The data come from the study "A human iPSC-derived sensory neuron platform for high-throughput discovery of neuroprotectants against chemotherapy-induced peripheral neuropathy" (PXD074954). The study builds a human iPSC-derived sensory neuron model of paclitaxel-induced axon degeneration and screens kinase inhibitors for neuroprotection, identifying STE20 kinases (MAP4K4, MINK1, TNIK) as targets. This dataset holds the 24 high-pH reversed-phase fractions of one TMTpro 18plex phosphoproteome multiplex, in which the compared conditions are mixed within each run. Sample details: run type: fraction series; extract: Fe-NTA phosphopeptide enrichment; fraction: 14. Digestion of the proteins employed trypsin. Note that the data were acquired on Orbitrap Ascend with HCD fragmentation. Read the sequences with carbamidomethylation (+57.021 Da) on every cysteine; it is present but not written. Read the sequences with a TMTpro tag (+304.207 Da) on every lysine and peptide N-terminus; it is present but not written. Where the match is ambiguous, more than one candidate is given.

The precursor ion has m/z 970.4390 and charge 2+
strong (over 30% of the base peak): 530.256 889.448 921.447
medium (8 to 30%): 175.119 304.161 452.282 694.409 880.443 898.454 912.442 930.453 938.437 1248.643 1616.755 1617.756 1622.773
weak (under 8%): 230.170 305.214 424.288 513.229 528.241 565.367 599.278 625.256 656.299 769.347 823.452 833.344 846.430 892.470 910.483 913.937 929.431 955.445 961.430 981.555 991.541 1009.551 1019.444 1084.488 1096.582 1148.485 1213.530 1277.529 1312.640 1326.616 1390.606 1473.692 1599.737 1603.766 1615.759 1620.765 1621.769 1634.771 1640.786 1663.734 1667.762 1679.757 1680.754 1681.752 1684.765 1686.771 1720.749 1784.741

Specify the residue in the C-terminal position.
R (arginine).

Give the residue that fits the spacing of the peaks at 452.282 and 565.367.
Between the peaks lies a gap of 113.085, matching leucine or isoleucine (L/I), for which the residue mass is 113.084.

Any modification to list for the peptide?
Yes. What should be reported: oxidation on M8 and phosphorylation on S9.

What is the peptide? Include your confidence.
FLEESVSM[+15.9949]S[+79.9663]PEER (confidence 0.99)

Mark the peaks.
175.119 y1+ | 304.161 y2+ | 305.214 whole tag | 424.288 a1+ | 452.282 b1+ | 513.229 y4-NH3+ | 530.256 y4+ | 565.367 b2+ | 599.278 y5-H3PO4+ | 694.409 b3+ | 823.452 b4+ | 833.344 y7-H3PO4+ | 892.470 b5-H2O+ | 910.483 b5+ | 921.447 parent-H3PO4++ | 938.437 parent-CH4SO++ | 961.430 parent-H2O++ | 981.555 a6+ | 991.541 b6-H2O+ | 1009.551 b6+ | 1019.444 y9-H3PO4+ | 1096.582 b7+ | 1148.485 y10-H3PO4+ | 1277.529 y11-H3PO4+ | 1312.640 b9-H3PO4+ | 1390.606 y12-H3PO4+

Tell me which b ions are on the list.
b1, b2, b3, b4, b5, b6 and b7.

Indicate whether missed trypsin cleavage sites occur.
None were missed.

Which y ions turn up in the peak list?
y1, y2 and y4.

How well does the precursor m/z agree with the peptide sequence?
The m/z should be 970.4376 in theory, so the error is +1.4 ppm.